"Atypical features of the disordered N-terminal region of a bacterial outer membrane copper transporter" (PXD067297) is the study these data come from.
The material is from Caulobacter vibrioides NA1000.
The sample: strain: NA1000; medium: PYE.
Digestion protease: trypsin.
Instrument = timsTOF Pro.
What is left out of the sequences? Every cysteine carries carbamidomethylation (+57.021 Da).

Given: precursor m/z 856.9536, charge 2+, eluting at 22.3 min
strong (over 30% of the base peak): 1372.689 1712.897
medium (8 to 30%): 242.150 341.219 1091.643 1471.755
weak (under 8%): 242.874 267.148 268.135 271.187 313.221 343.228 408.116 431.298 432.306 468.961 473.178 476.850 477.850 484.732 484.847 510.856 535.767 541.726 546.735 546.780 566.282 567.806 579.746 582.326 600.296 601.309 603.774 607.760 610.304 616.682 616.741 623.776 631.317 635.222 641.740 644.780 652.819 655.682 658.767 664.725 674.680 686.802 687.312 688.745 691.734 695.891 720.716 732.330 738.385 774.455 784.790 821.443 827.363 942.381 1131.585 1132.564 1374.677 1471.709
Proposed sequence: AAVVPGSPCTNLDKGVK
P(correct): 0.90
Formula: C73H125N21O24S
Calculated mass: 1711.8927 Da
Mass error: -0.0 ppm
Explained intensity: 62%
Cleavages seen: 5 of 16
Taxon: Caulobacter vibrioides
Residues the ladder does not order: A2-V3, P5-S7, P8-D13, K14-K17
Peak labels: 431.298 = y4, 1131.585 = y10, 1372.689 = y13, 1471.755 = y14, 821.443 = y16^2, 242.150 = b3, 341.219 = b4, 582.326 = b7, 1712.897 = parent, 473.178 = int(PCTN)